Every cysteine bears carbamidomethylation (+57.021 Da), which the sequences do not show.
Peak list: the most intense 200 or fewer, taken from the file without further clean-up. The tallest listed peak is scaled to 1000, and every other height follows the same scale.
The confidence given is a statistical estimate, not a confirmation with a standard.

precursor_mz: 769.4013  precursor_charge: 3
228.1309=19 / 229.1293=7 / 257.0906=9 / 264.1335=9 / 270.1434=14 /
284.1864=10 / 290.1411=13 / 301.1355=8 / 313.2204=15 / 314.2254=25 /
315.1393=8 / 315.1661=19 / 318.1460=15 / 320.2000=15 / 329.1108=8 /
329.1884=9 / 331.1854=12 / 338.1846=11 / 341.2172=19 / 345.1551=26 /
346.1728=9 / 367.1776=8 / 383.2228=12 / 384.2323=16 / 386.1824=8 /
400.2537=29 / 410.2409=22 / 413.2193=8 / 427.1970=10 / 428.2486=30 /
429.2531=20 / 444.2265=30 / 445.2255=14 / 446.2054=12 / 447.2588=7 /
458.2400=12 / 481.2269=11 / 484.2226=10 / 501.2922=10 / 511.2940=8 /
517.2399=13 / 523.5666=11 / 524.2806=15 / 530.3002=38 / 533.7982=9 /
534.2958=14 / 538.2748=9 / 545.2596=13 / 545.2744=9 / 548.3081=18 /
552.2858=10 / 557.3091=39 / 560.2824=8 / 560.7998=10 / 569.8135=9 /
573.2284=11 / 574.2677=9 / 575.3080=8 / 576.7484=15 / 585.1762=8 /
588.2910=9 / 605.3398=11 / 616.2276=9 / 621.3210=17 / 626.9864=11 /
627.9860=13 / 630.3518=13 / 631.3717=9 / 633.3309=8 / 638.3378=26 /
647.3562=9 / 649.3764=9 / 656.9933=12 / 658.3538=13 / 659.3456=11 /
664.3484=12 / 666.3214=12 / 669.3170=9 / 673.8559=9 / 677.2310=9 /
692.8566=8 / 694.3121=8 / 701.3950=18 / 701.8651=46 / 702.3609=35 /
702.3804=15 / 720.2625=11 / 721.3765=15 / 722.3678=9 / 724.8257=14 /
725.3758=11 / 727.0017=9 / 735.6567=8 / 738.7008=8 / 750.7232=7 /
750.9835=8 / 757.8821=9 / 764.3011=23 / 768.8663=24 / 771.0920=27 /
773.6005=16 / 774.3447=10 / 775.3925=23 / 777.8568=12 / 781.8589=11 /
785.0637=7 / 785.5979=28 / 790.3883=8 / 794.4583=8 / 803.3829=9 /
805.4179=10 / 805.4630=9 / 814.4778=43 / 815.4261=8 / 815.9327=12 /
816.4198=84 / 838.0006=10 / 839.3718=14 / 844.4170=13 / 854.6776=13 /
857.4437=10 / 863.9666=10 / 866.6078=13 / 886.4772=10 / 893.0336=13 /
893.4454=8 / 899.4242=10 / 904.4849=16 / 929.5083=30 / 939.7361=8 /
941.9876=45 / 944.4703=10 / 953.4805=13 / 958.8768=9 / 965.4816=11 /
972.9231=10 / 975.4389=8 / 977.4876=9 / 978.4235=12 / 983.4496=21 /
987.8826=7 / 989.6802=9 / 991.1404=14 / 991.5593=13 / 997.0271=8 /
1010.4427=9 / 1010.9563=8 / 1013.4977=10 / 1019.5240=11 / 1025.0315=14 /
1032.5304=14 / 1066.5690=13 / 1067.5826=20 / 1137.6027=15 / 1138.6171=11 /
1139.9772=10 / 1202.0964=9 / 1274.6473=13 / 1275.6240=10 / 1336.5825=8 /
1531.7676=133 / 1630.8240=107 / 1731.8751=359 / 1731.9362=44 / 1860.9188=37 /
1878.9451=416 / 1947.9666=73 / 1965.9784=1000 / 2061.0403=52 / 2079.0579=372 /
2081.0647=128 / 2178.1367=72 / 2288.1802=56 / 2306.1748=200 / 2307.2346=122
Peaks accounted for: 290.14 y2 +DR | 630.35 y5 +QVL | 701.40 y6 +A | 814.48 y7 +I | 929.51 y8 +D | 1066.57 y9 +H | 1137.60 y10 +A | 1274.65 y11 +H | 701.87 y13^2 +GA | 1531.77 y14 +E | 1630.82 y15 +V | 815.93 y15^2 | 1731.88 y16 +T | 1878.95 y17 +F | 1965.98 y18 +S | 2079.06 y19 +L | 2178.14 y20 +V | 228.13 b3 +GAV | 341.22 b4 +L | 428.25 b5 +S | 575.31 b6 +F | 904.48 b9 +TVE | 1032.53 b11 +GA | 560.80 y10-NH3^2 | 664.35 y12-H2O^2 | 692.86 y13-H2O^2 | 757.88 y14-NH3^2 | 857.44 y16-H2O^2 | 1860.92 y17-H2O | 1947.97 y18-H2O | 2061.04 y19-H2O | 410.24 b5-H2O | 557.31 b6-H2O | 658.35 b7-H2O | 886.48 b9-H2O | 400.25 a5 | 2306.17 prec | 447.26 internal VLSF | 702.36 y13^2+i
Candidate peptides: {"GAVLSFTVEGAHAHDIAQVLDR": "99%"}
Modifications: none
Molecular formula: C101H160N30O32
Calculated mass: 2305.1815 Da
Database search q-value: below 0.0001
Source protein: Cysteine desulfurase (CCNA_01936, A0A0H3CAQ0)
Precursor neutral mass: 2305.182 Da
Residues whose order the peaks leave open: G1-A2, G10-A11, Q18-L20, D21-R22

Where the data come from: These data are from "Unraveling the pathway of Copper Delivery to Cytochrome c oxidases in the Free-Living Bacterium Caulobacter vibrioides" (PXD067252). Organism(s): Caulobacter vibrioides NA1000. Experimental condition: strain: NA1000; material: whole cells. Proteolysis was carried out with trypsin. The instrument used was timsTOF Pro.